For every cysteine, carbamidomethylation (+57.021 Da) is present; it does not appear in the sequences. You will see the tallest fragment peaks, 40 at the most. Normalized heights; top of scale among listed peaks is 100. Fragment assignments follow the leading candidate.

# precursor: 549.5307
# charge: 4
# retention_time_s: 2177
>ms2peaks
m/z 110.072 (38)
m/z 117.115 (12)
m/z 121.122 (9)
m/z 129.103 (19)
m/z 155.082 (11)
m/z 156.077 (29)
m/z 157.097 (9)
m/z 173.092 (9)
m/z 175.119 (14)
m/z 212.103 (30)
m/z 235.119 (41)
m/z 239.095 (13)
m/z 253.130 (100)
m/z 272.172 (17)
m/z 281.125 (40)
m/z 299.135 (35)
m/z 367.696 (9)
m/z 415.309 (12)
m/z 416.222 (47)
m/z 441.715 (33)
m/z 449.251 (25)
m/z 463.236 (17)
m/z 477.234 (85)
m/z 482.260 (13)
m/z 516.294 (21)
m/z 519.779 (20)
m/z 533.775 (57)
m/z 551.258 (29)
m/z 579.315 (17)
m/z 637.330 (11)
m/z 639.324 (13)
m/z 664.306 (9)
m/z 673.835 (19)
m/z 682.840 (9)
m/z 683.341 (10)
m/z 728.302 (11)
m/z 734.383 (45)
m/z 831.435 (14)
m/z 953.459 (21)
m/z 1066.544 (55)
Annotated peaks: y(1) = 156.077, y(2) = 253.130, y(4) = 449.251, y(6) = 637.330, y(7) = 734.383, y(7)++ = 367.696, y(8) = 831.435, y(8)++ = 416.222, b(2) = 155.082, b(6) = 551.258, b(9)++ = 441.715, b(10) = 953.459, b(10)++ = 477.234, b(11) = 1066.544, b(11)++ = 533.775, b(13)++ = 639.324, b(14)++ = 682.840, y(2)-H2O = 235.119, b(14)-H2O++ = 673.835, TA internal = 173.092, PN internal = 212.103, PNS-H2O internal = 281.125, PNS internal = 299.135, PSTPV internal = 482.260, PPHAI internal = 516.294, PPSTPV internal = 579.315, immonium H = 110.072, b(14)++ isotope = 683.341
Proposed peptide: PGSTAHPPHAIPNSPPSTPVPH
Match probability: 0.99
Mods: none | Calculated mass: 2194.0919 Da | Precursor mass error: +0.8 ppm | Explained intensity: 84% | Species: Homo sapiens | Observed mass: 2194.094 Da | Stretches of unproven order: P1-G2, S3-H6, P7-H9, P12-N13, S17-T18, P19-V20

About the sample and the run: The sample derives from Homo sapiens. Sample details: material: kidney tissue; method: LC-MS/MS, Q Exactive HF. The experiment used HCD for fragmentation.